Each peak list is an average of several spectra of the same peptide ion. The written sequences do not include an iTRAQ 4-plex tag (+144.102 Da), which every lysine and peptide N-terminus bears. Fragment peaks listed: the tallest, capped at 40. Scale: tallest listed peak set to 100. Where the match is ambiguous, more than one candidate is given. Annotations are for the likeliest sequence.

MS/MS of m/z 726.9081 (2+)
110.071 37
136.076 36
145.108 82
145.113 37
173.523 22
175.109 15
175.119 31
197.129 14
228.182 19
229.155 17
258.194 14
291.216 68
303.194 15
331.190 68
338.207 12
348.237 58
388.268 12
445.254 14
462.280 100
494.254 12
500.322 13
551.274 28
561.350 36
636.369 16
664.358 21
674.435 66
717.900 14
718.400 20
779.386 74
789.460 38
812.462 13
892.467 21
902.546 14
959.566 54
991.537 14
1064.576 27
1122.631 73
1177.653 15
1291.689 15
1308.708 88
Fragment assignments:
291.216  y(1) +K
348.237  y(2) +G
462.280  y(3) +N
561.350  y(4) +V
674.435  y(5) +L
789.460  y(6) +D
902.546  y(7) +L
959.566  y(8) +G
1122.631  y(9) +Y
331.190  b(1) +W
494.254  b(2) +Y
551.274  b(3) +G
664.358  b(4) +L
779.386  b(5) +D
892.467  b(6) +L
991.537  b(7) +V
445.254  y(3)-NH3
303.194  a(1)
636.369  a(4)
717.900  precursor-H2O 2+
718.400  precursor-NH3 2+
136.076  imm Y
145.108  intact tag
Interpretation: WYGLDLVNGK
Assignment confidence: 0.99
Alternatives: nothing close
Chemical formula: C63[13C]6H105N15[15N]2O17
Calculated mass: 1451.8016 Da
Share of listed intensity explained: 70%

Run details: The analysed material came from Plasmodium falciparum. Peptide fragmentation: HCD.